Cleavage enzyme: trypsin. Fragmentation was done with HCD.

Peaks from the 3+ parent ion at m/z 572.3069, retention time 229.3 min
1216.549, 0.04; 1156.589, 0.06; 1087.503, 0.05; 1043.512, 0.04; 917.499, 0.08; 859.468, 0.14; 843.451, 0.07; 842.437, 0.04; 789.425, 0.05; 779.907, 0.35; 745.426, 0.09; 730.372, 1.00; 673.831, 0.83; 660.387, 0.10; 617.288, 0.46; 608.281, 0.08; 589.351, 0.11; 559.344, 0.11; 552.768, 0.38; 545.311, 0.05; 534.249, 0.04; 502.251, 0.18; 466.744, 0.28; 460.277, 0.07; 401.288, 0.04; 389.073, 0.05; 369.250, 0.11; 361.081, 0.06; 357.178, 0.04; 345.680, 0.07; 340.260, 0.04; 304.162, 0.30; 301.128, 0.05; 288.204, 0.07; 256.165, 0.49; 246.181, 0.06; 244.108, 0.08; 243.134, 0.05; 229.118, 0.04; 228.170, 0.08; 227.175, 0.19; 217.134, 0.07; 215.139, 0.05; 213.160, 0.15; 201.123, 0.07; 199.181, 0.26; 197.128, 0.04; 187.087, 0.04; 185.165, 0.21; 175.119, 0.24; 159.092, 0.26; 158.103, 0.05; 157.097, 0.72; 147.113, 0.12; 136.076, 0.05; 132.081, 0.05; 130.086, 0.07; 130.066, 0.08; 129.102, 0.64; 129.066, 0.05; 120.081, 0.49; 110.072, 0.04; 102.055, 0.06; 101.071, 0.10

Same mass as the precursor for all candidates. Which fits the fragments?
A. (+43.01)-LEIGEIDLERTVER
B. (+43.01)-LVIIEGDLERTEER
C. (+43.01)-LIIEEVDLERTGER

The peptide is (+43.01)-LVIIEGDLERTEER (B).

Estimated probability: 99%
Peak annotations:
ion	m/z
y1	175.119
y2	304.162
y4	534.249
y5++	345.680
y7++	466.744
y9++	552.768
y10++	617.288
y11++	673.831
y12++	730.372
y13++	779.907
b1	157.097
b2	256.165
b3	369.250
y9-NH3	1087.503
y10-NH3	1216.549
y10-H2O++	608.281
a1	129.102
a2	228.170
internal VI-CO	185.165
internal II-CO	199.181
internal DL-CO	201.123
internal VI	213.160
internal IE-CO	215.139
internal II	227.175
internal DL	229.118
internal IE	243.134
immonium E	102.055
b1 isotope	158.103